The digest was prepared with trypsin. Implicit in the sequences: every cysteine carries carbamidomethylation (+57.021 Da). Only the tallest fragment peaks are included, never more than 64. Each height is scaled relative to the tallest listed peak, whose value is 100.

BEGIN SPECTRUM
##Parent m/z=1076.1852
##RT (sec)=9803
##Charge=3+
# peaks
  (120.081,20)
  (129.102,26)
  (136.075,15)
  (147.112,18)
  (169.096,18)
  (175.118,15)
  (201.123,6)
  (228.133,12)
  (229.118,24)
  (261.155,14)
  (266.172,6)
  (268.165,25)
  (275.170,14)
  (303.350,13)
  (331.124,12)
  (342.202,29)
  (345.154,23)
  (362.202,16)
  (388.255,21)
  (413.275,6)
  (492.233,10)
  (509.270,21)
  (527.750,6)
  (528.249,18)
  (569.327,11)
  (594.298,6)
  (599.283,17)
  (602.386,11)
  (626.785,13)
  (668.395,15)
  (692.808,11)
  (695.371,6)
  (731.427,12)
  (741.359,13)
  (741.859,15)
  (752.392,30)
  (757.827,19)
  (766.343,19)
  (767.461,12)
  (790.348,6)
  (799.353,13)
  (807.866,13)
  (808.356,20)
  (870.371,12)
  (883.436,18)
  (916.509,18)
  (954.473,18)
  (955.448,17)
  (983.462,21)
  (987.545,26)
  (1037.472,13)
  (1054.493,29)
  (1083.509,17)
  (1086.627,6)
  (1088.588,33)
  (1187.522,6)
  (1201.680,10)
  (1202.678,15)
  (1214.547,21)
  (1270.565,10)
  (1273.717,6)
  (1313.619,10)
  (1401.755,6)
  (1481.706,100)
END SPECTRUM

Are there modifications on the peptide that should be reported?
Yes, it carries oxidation on M7.

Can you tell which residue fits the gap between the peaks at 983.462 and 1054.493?
The step is 71.031; alanine (A) has residue mass 71.037 and matches it.

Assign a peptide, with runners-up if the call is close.
QTNHLEM[+15.9949]IASENFTIPAVMEAMGSVFTNK
Match confidence: fairly confident
Other contenders: none in contention

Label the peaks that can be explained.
{"y1": 147.11, "y2": 261.16, "y3": 362.20, "y4": 509.27, "y6": 695.37, "y7": 752.39, "y8": 883.44, "y9": 954.47, "y10": 1083.51, "y11": 1214.55, "y12": 1313.62, "y14": 1481.71, "y14++": 741.36, "b5": 594.30, "b7": 870.37, "b8": 983.46, "b8++": 492.23, "b9": 1054.49, "b9++": 527.75, "b11": 1270.57, "b12++": 692.81, "b13++": 766.34, "y1-H2O": 129.10, "b9-NH3": 1037.47, "b11-H2O++": 626.79, "b13-NH3++": 757.83, "b14-H2O++": 807.87, "b14-NH3++": 808.36, "internal PA": 169.10, "internal PAV": 268.17, "internal SEN": 331.12, "internal PAVME": 528.25, "internal PAVMEA": 599.28, "F immonium": 120.08, "y14++ M+1": 741.86}

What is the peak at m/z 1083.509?
Ion y10 is the peak at m/z 1083.509: the last 10 residues (EAMGSVFTNK), charge 1+.

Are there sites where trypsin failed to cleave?
None.